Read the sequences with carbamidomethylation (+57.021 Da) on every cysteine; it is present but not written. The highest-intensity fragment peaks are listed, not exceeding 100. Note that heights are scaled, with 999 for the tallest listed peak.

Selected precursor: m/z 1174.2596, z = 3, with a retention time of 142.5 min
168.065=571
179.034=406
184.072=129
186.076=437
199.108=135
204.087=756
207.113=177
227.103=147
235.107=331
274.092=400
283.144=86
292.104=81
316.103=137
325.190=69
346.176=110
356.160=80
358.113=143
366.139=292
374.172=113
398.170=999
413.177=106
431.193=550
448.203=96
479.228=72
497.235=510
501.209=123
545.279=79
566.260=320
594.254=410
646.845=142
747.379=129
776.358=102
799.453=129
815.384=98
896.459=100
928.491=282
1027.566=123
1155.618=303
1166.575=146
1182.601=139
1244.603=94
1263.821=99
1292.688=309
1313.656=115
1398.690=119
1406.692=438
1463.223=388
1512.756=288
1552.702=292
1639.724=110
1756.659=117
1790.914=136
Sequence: SFYVVLGEFDTEVKDGQ[Deamidated]EAIHQVEQVFIHR - 80%
Annotated peaks: y6 (799.453), y7 (928.491), y8 (1027.566), y9 (1155.618), y10 (1292.688), y10^2 (646.845), y15^2 (896.459), y20^2 (1182.601), y22^2 (1313.656), y24^2 (1406.692), y25^2 (1463.223), y26^2 (1512.756), b2 (235.107), b3 (398.170), b4 (497.235), b4-18 (479.228), a2 (207.113)

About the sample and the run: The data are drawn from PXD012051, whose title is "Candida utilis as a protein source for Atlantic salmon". The sample derives from Salmo salar. Experimental condition: material: blood plasma. The proteins had been digested by trypsin. The mass spectrometer used for acquisition was Q Exactive.